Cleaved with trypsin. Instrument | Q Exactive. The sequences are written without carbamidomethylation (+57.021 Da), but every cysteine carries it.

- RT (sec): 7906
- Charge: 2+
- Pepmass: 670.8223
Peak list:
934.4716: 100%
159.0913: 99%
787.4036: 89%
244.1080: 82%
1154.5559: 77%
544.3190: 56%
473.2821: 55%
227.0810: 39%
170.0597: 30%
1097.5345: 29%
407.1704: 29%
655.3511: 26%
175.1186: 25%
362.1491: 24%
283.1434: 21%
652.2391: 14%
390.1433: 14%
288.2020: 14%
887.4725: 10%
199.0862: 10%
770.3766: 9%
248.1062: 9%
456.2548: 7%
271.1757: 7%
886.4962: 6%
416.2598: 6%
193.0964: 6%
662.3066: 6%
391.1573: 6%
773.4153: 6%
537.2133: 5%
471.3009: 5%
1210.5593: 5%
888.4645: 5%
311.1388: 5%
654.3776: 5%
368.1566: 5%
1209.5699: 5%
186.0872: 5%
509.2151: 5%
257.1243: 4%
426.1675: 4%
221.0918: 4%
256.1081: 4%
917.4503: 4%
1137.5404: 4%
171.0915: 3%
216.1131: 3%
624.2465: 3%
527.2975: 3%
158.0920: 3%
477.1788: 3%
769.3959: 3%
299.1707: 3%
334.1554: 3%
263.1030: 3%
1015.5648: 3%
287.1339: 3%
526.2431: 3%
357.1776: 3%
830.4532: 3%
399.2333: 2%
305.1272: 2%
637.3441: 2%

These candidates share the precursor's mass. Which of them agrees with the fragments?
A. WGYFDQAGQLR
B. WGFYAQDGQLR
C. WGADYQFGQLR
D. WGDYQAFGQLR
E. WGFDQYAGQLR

Candidate A.

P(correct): 99%
Peak labels: y1+ = 175.12 | y2+ = 288.20 | y3+ = 416.26 | y4+ = 473.28 | y5+ = 544.32 | y7+ = 787.40 | y8+ = 934.47 | y9+ = 1097.53 | y10+ = 1154.56 | b2+ = 244.11 | b3+ = 407.17 | y1-NH3+ = 158.09 | y2-NH3+ = 271.18 | y3-NH3+ = 399.23 | y4-NH3+ = 456.25 | y5-NH3+ = 527.30 | y6-NH3+ = 655.35 | y7-H2O+ = 769.40 | y7-NH3+ = 770.38 | y8-NH3+ = 917.45 | a2+ = 216.11 | p-NH3++ = 662.31 | int(GQ) = 186.09 | int(GY-CO) = 193.10 | int(GY) = 221.09 | int(QAG) = 257.12 | int(FD) = 263.10 | int(YF-CO) = 283.14 | int(GQL) = 299.17 | int(YF) = 311.14 | int(GYF) = 368.16 | int(FDQ) = 391.16 | int(YFD) = 426.17 | W immonium = 159.09
Likely co-fragmented peptide: ATNVVDNYQQLGVVYKGPFDARPK (4+), giving b3+ = 287.13 | y4+ = 471.30 | y7+ = 830.45 | y8+ = 887.47 | y9+ = 1015.56